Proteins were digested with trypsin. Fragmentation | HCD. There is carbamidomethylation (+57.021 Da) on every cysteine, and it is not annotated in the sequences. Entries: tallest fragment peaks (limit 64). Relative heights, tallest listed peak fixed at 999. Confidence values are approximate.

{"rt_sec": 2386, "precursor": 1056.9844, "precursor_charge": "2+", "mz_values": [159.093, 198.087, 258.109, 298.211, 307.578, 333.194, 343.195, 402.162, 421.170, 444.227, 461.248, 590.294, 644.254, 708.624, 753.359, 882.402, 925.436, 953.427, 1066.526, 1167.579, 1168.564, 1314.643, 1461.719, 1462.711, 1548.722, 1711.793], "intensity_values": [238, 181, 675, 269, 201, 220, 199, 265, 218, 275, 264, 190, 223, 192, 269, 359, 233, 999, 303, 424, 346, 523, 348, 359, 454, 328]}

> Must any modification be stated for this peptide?
No, there is none to report.

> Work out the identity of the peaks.
m/z 159.093: Imm-W
m/z 258.109: internal QE
m/z 333.194: y2
m/z 402.162: b4
m/z 421.170: internal QEY
m/z 444.227: y3-17
m/z 461.248: y3
m/z 590.294: y4
m/z 753.359: y5
m/z 882.402: y6
m/z 953.427: y7
m/z 1066.526: y8
m/z 1167.579: y9
m/z 1314.643: y10
m/z 1461.719: y11
m/z 1462.711: y11 13C
m/z 1548.722: y12
m/z 1711.793: y13

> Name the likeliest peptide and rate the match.
GSQEYSFFTIAEYEQWK (almost certain)